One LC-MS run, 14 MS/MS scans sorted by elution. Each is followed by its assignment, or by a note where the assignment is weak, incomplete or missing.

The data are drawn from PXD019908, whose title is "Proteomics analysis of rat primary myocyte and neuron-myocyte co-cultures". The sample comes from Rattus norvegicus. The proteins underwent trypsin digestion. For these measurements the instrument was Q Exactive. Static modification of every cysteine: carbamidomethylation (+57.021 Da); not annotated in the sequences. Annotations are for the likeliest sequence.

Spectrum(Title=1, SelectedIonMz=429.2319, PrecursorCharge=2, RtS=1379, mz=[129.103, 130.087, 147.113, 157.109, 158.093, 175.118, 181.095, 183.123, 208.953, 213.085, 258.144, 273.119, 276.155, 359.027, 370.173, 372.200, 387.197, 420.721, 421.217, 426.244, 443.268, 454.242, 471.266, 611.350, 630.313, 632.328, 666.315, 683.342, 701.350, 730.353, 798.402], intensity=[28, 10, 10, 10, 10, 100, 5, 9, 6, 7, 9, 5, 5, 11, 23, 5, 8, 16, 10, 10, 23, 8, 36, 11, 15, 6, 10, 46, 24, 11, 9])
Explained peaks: none
Ranked matches: not identified
Precursor neutral mass: 856.449 Da

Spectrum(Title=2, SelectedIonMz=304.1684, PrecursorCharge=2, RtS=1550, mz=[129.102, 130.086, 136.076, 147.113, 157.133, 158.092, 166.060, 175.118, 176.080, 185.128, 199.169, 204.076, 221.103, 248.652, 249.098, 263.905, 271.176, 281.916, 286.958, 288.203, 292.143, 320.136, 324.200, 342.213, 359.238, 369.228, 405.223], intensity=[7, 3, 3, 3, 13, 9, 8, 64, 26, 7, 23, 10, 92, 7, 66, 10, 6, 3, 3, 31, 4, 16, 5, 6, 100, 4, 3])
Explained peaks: none
Ranked matches: no confident match
Precursor neutral mass: 606.322 Da

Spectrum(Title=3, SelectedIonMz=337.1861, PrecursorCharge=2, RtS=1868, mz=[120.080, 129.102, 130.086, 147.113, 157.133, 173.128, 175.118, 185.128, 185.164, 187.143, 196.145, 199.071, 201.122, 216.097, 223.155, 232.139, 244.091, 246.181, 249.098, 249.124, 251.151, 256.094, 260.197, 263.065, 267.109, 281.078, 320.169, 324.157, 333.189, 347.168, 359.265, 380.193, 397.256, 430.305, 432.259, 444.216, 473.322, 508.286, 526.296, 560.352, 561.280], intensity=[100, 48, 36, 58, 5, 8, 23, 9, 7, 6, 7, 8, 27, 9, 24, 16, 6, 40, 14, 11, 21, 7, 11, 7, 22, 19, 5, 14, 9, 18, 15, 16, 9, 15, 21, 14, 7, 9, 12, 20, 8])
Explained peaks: none
Ranked matches: unidentified
Precursor neutral mass: 672.358 Da

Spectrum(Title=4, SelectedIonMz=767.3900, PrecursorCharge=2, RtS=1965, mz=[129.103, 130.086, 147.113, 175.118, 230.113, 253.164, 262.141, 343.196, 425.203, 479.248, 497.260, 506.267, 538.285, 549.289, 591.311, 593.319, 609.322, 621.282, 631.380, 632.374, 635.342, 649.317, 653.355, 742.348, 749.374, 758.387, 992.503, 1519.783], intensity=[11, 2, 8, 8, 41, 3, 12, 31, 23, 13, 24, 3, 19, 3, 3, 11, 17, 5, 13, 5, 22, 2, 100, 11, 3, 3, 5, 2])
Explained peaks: none
Ranked matches: unassigned
Precursor neutral mass: 1532.765 Da

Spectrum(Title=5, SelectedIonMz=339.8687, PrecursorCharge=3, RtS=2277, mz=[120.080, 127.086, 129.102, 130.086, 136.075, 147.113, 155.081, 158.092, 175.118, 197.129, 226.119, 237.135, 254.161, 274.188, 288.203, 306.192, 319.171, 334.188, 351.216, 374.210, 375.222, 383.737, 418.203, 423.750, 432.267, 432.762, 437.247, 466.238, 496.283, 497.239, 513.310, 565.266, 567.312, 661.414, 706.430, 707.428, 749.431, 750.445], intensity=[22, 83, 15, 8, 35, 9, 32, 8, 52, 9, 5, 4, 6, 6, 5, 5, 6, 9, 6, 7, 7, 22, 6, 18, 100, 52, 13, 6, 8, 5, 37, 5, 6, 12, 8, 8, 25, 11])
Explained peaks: none
Ranked matches: unknown
Precursor neutral mass: 1016.584 Da

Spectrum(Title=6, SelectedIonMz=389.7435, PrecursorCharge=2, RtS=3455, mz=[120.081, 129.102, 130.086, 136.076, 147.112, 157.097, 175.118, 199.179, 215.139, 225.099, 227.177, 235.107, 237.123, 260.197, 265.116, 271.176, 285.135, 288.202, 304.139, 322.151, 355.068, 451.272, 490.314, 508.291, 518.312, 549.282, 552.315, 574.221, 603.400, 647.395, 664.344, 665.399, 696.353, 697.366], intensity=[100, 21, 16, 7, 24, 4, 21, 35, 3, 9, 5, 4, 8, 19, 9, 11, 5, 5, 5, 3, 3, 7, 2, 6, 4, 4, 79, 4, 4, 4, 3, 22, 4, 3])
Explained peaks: none
Ranked matches: unidentified
Precursor neutral mass: 777.472 Da

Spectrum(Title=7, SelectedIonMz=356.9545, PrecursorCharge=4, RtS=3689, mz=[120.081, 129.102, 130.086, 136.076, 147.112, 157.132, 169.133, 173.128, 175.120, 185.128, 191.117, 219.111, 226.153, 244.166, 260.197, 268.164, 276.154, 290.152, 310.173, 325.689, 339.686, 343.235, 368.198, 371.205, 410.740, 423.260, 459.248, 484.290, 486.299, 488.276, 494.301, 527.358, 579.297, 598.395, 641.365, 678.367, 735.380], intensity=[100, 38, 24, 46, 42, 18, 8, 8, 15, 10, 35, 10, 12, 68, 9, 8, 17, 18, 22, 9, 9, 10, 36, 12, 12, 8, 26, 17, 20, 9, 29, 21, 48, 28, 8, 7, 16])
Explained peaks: none
Ranked matches: none found
Precursor neutral mass: 1423.789 Da

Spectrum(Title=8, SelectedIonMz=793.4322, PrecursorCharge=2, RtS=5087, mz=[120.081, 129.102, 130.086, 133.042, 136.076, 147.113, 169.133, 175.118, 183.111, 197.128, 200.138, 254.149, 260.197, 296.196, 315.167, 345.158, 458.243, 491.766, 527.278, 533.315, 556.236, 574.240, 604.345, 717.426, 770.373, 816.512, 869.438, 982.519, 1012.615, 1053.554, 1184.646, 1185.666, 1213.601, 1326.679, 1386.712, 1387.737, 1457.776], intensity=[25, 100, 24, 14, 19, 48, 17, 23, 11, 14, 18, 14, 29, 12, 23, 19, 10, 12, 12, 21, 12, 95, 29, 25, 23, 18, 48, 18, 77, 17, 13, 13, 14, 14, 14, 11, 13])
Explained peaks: none
Ranked matches: unassigned
Precursor neutral mass: 1584.850 Da

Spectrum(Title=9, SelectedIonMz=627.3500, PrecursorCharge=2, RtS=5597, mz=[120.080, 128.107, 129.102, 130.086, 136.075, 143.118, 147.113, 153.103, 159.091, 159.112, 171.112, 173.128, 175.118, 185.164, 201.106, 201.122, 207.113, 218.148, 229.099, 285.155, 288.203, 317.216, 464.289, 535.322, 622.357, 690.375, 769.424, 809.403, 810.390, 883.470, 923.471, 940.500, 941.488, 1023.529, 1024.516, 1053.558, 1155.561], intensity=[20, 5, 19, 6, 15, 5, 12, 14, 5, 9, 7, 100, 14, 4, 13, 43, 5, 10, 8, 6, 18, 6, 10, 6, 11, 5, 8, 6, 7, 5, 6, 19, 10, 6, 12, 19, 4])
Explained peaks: none
Ranked matches: no reliable match
Precursor neutral mass: 1252.685 Da

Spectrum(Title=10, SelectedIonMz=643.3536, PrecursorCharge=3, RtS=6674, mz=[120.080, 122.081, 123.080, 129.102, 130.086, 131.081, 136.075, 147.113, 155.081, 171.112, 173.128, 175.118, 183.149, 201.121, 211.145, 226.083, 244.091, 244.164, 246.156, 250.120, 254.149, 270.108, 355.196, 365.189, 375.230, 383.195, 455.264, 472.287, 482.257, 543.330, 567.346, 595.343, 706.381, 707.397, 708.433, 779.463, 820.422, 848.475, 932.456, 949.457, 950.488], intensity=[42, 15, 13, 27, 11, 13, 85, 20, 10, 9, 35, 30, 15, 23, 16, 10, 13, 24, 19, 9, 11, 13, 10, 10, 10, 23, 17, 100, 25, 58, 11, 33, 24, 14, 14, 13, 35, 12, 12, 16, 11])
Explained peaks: none
Ranked matches: none found
Precursor neutral mass: 1927.039 Da

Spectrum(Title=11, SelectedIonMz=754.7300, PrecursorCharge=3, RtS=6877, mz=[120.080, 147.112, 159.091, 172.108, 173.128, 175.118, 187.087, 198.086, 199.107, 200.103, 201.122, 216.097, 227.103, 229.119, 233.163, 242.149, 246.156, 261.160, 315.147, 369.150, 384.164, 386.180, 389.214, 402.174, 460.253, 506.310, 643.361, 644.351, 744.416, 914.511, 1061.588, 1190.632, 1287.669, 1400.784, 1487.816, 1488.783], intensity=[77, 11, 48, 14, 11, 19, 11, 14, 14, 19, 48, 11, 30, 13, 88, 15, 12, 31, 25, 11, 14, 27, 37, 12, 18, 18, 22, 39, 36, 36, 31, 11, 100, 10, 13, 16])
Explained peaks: none
Ranked matches: none found
Precursor neutral mass: 2261.168 Da

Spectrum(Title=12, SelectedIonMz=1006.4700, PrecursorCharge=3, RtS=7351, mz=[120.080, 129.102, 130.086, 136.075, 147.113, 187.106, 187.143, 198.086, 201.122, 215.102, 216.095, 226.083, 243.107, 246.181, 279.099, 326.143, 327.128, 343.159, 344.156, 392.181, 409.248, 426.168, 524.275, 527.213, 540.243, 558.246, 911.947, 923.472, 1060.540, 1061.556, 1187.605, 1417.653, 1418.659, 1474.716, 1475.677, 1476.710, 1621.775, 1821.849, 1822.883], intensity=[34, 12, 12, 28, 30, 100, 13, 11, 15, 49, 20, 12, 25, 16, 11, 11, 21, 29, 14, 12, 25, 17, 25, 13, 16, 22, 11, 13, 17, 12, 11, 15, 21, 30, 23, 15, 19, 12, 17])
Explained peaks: none
Ranked matches: unknown
Precursor neutral mass: 3016.388 Da

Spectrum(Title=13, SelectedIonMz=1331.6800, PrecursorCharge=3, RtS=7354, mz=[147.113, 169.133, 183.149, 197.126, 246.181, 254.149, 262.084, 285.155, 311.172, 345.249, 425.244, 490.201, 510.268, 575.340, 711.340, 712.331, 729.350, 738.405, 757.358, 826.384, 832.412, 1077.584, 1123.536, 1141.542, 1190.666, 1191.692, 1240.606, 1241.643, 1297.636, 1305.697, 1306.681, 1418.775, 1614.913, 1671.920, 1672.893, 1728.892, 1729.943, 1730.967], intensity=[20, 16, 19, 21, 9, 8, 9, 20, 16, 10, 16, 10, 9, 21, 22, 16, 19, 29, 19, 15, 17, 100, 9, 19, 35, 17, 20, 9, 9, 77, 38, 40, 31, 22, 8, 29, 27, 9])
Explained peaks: none
Ranked matches: not identified
Precursor neutral mass: 3992.018 Da

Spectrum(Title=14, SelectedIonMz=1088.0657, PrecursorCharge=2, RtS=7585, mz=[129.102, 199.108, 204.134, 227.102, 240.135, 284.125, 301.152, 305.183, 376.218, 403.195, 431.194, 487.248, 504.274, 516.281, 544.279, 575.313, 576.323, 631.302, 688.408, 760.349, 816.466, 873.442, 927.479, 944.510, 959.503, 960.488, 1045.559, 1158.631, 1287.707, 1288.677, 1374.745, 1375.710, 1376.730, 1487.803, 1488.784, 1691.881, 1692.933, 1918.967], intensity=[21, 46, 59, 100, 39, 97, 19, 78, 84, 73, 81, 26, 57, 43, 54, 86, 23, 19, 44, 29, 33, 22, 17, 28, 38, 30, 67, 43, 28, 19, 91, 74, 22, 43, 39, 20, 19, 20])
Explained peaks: none
Ranked matches: unknown
Precursor neutral mass: 2174.117 Da